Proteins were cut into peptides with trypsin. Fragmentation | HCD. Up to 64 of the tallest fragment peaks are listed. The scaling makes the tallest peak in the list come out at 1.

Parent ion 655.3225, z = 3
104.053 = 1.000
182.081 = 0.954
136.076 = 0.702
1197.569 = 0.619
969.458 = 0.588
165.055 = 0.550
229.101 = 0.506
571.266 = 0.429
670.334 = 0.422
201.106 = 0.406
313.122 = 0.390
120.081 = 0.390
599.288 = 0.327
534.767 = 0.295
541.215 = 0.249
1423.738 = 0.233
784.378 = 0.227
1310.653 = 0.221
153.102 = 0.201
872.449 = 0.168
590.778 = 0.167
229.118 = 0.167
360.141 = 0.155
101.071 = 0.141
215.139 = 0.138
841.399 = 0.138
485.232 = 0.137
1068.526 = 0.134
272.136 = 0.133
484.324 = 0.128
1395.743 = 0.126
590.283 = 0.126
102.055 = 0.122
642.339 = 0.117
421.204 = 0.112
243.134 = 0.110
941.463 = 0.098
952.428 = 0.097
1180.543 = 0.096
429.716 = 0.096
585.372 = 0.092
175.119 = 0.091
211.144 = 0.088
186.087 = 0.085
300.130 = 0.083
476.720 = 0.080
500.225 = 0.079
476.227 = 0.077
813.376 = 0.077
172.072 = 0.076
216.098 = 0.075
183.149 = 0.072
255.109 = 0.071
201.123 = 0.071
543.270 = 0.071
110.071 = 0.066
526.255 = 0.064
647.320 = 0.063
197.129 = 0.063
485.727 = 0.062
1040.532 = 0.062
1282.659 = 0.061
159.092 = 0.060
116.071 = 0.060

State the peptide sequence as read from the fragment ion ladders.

The precursor at m/z 655.3225 with charge 3+ has a neutral mass of 1962.946 Da.

The y ladder begins at 19.018 (water plus a proton) and is read from the C-terminus:
y1 182.081: +163.063 = Y
y2 313.122: +131.041 = M
y4 541.215: +228.093 = tentatively D + L/I, or E + V, or M + P, or N + N, order unknown
Remainder from the last y ion to MH+: 1422.74 = residues not identified by this step

b ions in order from the N-terminus, measured from a proton (1.007):
b2 272.136: +271.129 = tentatively D + R, order unknown
b4 500.225: +228.089 = tentatively M + P, or N + N, order unknown
b5 571.266: +71.041 = A
b6 670.334: +99.068 = V
b7 784.378: +114.044 = N
b8 841.399: +57.021 = G
b9 969.458: +128.059 = Q
b10 1068.526: +99.068 = V
b11 1197.569: +129.043 = E
b12 1310.653: +113.084 = L/I
b13 1423.738: +113.085 = L/I

Putting the steps together: (271.129 Da)(228.089 Da)AVNGQVELL(228.093 Da)MY. This is not a full sequence. I and L are not distinguished.

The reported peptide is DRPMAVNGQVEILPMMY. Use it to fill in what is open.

DR accounts for the 271.129 gap (calc. 271.128).
PM accounts for the 228.089 gap (calc. 228.093).
PM accounts for the 228.093 gap (calc. 228.093).
Peptide mass: 1962.937 Da (calculated).

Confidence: secure, 99%
Interpreted peaks: 101.071 is imm(Q); 102.055 is imm(E); 104.053 is imm(M); 136.076 is imm(Y); 172.072 is NG internal; 182.081 is y(1)+; 183.149 is LP-CO internal; 186.087 is GQ internal; 201.106 is PM-CO internal; 201.123 is VE-CO internal; 211.144 is LP internal; 215.139 is EI-CO internal; 229.101 is PM internal; 229.118 is VE internal; 243.134 is EI internal; 255.109 is b(2)-NH3+; 272.136 is b(2)+; 300.130 is NGQ internal; 313.122 is y(2)+; 360.141 is PMM internal; 421.204 is b(8)++; 476.227 is b(9)-H2O++; 476.720 is b(9)-NH3++; 485.232 is b(9)++; 500.225 is b(4)+; 526.255 is b(10)-NH3++; 534.767 is b(10)++; 541.215 is y(4)+; 543.270 is a(5)+; 571.266 is b(5)+; 590.283 is b(11)-H2O++; 590.778 is b(11)-NH3++; 599.288 is b(11)++; 642.339 is a(6)+; 647.320 is b(12)-NH3++; 670.334 is b(6)+; 784.378 is b(7)+; 841.399 is b(8)+; 941.463 is a(9)+; 952.428 is b(9)-NH3+; 969.458 is b(9)+; 1040.532 is a(10)+; 1068.526 is b(10)+; 1180.543 is b(11)-NH3+; 1197.569 is b(11)+; 1282.659 is a(12)+; 1310.653 is b(12)+; 1395.743 is a(13)+; 1423.738 is b(13)+